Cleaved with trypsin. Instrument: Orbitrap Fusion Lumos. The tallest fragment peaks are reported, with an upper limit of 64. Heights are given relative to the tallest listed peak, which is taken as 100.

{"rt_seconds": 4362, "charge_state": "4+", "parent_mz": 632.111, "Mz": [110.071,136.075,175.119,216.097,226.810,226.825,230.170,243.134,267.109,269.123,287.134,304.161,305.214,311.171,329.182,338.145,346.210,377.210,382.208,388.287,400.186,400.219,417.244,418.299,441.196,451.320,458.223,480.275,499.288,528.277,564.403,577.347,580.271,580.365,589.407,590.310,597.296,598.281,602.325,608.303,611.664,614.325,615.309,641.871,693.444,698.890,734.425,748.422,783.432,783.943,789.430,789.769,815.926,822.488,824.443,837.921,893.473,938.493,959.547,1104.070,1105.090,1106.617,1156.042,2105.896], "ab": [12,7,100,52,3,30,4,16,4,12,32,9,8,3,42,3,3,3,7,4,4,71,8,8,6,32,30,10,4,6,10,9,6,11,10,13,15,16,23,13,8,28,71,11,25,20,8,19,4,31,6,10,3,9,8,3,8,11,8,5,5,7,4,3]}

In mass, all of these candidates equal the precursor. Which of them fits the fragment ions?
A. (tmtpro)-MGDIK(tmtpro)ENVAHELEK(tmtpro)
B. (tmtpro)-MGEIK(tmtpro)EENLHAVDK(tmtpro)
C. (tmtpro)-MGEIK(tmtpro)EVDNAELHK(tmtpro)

A, sequence (tmtpro)-MGDIK(tmtpro)ENVAHELEK(tmtpro). Counting the matched b and y ions gives 13 for A, 1 for B and 1 for C.

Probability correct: 99%
Peak assignments: imm. H at 110.071 | intact tag at 305.214 | internal-AHE at 338.145 | y1 at 451.320 | y5++ at 480.275 | b5++ at 577.347 | y2 at 580.365 | b3 at 608.303 | b11+++ at 611.664 | b6++ at 641.871 | y3 at 693.444 | b7++ at 698.890 | b8++ at 748.422 | b9++ at 783.943 | y4 at 822.488 | y5 at 959.547